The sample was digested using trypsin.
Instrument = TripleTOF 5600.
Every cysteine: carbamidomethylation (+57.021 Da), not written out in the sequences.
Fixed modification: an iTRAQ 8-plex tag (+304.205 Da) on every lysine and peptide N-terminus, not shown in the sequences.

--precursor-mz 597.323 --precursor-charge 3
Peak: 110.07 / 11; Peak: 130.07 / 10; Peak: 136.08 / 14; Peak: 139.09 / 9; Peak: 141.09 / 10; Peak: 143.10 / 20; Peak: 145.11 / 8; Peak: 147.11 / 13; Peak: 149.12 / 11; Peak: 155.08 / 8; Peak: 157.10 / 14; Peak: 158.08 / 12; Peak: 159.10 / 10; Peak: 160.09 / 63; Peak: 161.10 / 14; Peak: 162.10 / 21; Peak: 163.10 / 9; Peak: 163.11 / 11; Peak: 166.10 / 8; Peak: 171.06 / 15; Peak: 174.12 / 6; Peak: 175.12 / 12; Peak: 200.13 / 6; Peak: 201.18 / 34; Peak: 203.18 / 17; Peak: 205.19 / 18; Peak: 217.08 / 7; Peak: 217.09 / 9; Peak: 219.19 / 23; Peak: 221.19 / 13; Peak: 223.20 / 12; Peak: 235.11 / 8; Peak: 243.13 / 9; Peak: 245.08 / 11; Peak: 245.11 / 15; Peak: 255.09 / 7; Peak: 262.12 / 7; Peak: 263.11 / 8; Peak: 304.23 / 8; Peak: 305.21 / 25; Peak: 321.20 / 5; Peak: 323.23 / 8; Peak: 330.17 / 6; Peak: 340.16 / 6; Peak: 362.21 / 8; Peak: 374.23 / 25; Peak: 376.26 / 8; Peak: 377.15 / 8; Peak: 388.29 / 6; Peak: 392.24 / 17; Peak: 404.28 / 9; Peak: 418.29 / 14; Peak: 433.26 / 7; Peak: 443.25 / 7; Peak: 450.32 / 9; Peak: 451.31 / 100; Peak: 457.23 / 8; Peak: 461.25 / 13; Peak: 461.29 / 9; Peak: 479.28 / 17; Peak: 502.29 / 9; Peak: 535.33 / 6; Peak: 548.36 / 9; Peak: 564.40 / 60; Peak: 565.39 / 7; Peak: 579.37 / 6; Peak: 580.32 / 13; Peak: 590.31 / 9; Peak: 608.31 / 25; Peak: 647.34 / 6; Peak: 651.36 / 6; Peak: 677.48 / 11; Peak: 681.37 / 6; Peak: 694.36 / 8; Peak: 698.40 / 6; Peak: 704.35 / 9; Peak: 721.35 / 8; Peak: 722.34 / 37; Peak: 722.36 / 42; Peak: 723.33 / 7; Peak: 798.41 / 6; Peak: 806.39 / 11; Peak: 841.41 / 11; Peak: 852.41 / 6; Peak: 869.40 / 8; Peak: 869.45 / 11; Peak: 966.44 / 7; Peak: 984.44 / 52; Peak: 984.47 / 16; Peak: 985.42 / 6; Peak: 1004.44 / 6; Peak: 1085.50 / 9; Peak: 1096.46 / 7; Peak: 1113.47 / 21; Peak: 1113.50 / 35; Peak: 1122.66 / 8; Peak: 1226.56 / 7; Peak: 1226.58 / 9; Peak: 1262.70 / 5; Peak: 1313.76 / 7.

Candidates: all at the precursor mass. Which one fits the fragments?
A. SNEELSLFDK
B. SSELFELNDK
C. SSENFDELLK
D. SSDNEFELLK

SSENFDELLK, option C.

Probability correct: 99%
Fragment matches:
y1 451.31
y2 564.40
y3 677.48
y5(2+) 461.29
b1 392.24
b2 479.28
b3 608.31
b4 722.36
b5 869.45
b6 984.47
b7 1113.50
b8 1226.58
b3-H2O 590.31
b4-H2O 704.35
b5-NH3 852.41
b6-H2O 966.44
b7-NH3 1096.46
a3 580.32
a7 1085.50
int(NFD) 377.15